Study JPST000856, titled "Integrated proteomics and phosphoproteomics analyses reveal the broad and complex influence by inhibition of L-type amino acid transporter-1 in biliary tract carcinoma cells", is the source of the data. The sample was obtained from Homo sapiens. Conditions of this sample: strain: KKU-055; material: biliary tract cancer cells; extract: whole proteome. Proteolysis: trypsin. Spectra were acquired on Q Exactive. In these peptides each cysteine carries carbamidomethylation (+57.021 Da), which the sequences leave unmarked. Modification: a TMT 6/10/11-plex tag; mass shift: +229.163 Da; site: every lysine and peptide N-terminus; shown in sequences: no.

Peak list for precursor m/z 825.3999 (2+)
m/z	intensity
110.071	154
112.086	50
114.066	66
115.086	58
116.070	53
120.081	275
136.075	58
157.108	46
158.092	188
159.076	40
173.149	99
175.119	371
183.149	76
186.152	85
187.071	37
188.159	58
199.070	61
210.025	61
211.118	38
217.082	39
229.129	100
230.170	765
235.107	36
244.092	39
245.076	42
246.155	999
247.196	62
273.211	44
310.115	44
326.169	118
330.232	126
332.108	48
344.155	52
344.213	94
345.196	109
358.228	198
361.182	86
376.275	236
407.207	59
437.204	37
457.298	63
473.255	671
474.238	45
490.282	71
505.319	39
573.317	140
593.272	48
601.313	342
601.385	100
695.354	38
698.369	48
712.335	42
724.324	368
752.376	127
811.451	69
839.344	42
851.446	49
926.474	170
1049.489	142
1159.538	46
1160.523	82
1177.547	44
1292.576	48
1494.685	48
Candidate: QDQPIDFSEDAR - 99%
Modifications: only the fixed ones | Chemical formula: C67[13C]4H109N18[15N]O26 | Calculated mass: 1648.7896 Da | Precursor error: -2.6 ppm | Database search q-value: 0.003 | Source protein: Large ribosomal subunit protein mL38 (MRPL38, Q96DV4) | Protein positions: 275-286 | Taxon: Homo sapiens | Observed mass: 1648.785 Da
Fragment ions: 112.086 [imm R-17], 120.081 [imm F], 157.108 [y(1)-18], 158.092 [y(1)-17], 159.076 [int DA-28], 175.119 [y(1)], 187.071 [int DA], 199.070 [int SE-18], 217.082 [int SE], 229.129 [y(2)-17], 230.170 [intact tag], 235.107 [int FS], 244.092 [int DQ], 245.076 [int ED], 246.155 [y(2)], 326.169 [int PID], 330.232 [a(1)], 332.108 [int SED], 344.155 [y(3)-17], 358.228 [b(1)], 361.182 [y(3)], 473.255 [b(2)], 573.317 [a(3)], 601.313 [b(3)], 698.369 [b(4)], 724.324 [y(6)], 811.451 [b(5)], 839.344 [y(7)], 926.474 [b(6)], 1049.489 [y(9)], 1159.538 [y(10)-18], 1160.523 [y(10)-17], 1177.547 [y(10)], 1292.576 [y(11)]